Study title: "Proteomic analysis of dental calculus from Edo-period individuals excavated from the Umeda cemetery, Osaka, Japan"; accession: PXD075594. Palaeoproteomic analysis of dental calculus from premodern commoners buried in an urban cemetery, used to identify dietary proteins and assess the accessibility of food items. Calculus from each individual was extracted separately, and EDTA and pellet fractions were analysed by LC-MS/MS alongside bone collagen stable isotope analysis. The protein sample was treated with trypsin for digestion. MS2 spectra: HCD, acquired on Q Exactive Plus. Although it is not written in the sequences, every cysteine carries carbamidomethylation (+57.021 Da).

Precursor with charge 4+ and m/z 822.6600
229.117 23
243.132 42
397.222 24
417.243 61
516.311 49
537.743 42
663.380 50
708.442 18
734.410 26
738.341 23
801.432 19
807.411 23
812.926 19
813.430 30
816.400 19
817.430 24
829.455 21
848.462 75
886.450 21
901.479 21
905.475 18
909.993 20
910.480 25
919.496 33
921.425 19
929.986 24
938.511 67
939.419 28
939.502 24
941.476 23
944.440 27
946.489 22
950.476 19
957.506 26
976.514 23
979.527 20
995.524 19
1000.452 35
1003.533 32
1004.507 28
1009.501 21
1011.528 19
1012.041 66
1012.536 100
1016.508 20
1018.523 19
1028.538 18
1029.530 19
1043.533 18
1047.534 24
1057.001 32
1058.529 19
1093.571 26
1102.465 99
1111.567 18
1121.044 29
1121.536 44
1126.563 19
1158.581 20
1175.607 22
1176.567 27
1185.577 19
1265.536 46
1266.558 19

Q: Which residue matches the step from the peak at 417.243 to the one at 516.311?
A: The residue matching the gap of 99.068 is valine (V), residue mass 99.068.

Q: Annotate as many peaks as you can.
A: 1012.536 (y18^2 iso1) | 1102.465 (b10) | 848.462 (y8) | 938.511 (y17^2) | 1012.041 (y18^2) | 417.243 (y4) | 663.380 (y6) | 516.311 (y5) | 1265.536 (b11) | 1121.536 (b19^2 iso1) | 243.132 (b2) | 1000.452 (b17^2) | 919.496 (y9) | 1057.001 (b18^2) | 1003.533 (y18-NH3^2) | 1121.044 (b19^2) | 939.419 (b9) | 1176.567 (b20-NH3^2) | 1093.571 (y19^2) | 734.410 (y7) | 1047.534 (y10) | 929.986 (y17-NH3^2) | 738.341 (b7) | 1175.607 (y11) | 901.479 (y16-NH3^2) | 1158.581 (y11-NH3) | 909.993 (y16^2)

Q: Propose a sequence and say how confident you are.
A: IETADHASNYYFGFNRLIQQANAFVGNVK
Chance of being right: 0.99

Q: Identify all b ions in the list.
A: b2, b7, b9, b10, b11, b17, b18 and b19.

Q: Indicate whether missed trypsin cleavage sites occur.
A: Count: 1. Location: after R16.

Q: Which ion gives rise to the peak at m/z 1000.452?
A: m/z 1000.452, ion b17^2, the first 17 residues (IETADHASNYYFGFNRL), charge 2+.